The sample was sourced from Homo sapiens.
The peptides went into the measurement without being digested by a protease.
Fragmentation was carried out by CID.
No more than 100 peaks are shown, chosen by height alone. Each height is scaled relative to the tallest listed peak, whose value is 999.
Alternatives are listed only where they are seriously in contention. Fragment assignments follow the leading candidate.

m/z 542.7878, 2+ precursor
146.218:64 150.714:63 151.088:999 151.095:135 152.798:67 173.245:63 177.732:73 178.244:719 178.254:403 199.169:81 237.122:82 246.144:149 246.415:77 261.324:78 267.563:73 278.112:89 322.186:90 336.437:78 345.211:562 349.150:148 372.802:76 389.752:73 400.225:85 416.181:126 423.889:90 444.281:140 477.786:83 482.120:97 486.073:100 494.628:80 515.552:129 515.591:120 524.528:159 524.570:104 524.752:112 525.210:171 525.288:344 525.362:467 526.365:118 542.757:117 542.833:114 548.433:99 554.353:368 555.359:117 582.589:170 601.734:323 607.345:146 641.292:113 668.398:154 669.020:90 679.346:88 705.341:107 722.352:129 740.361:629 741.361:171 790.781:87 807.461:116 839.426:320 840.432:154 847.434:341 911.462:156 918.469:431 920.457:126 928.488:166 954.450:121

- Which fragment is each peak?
  246.144 = y2, 345.211 = y3, 444.281 = y4, 607.345 = y5, 807.461 = y7, 278.112 = b2, 641.292 = b5, 740.361 = b6, 839.426 = b7, 722.352 = b6-H2O, 741.361 = b6 iso1, 840.432 = b7 iso1

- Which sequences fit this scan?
  NYTVYVVNI
Posterior probability: 99%

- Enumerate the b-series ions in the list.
  b2, b5, b6 and b7.

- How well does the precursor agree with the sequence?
  m/z calculated: 542.7873. Resulting error: +0.9 ppm.

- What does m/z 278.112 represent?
  mz=278.112; ion=b2; description=the first 2 residues (NY), charge 1+

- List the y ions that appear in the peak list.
  y2, y3, y4, y5 and y7.